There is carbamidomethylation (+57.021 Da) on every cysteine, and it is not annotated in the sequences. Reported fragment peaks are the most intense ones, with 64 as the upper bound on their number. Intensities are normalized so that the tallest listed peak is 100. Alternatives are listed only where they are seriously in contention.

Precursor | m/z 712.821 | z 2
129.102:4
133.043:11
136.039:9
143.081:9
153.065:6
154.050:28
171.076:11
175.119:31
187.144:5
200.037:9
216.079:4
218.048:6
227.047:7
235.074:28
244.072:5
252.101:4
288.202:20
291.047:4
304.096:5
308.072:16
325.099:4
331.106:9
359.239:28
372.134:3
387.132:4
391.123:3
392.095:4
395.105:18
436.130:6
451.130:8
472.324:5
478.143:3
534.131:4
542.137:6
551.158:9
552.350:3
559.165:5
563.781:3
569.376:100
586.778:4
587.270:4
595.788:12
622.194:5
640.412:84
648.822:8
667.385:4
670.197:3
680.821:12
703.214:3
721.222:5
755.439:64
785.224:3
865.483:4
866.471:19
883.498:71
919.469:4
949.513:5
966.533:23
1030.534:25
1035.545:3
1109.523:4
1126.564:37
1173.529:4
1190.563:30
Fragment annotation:
175.119  y1+
288.202  y2+
359.239  y3+
472.324  y4+
569.376  y5+
640.412  y6+
755.439  y7+
883.498  y8+
1030.534  y9+
1190.563  y10+
595.788  y10++
235.074  b2+
395.105  b3+
542.137  b4+
670.197  b5+
785.224  b6+
552.350  y5-NH3+
865.483  y8-H2O+
866.471  y8-NH3+
966.533  y9-CH4SO+
1126.564  y10-CH4SO+
1173.529  y10-NH3+
586.778  y10-H2O++
587.270  y10-NH3++
171.076  b2-CH4SO+
331.106  b3-CH4SO+
478.143  b4-CH4SO+
721.222  b6-CH4SO+
680.821  p-CH4SO++
308.072  int. M[Oxidation]C
436.130  int. CM[Oxidation]Q
551.158  int. CM[Oxidation]QD
133.043  imm. C(cam)
Sequence: SM[Oxidation]CM[Oxidation]QDAPLAIR - 0.99
Elemental formula: C56H97N17O20S3 | Calculated monoisotopic mass: 1423.6258 Da | Share of listed intensity explained: 80% | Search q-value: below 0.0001 | Source protein: Beta-glucosidase cel3A (SMACR_04515, A0A8S8ZR20) | Position in protein: 101-112 | Protein's organism: Sordaria macrospora | Measured neutral mass: 1423.627 Da

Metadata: The sample derives from Sordaria macrospora. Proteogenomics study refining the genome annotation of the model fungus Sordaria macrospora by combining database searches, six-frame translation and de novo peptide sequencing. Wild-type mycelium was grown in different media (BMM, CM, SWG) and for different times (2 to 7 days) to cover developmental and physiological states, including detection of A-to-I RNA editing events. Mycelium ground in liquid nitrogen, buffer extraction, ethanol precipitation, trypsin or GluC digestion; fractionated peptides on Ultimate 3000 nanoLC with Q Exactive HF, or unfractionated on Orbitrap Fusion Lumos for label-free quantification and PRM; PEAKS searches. Sample details: strain: R19027 (wild type); genotype: wild type; genome: PRJNA391581; material: mycelium; time: 7 days; medium: BMM liquid medium; method: trypsin digestion, pH 8. Digestion protease: trypsin.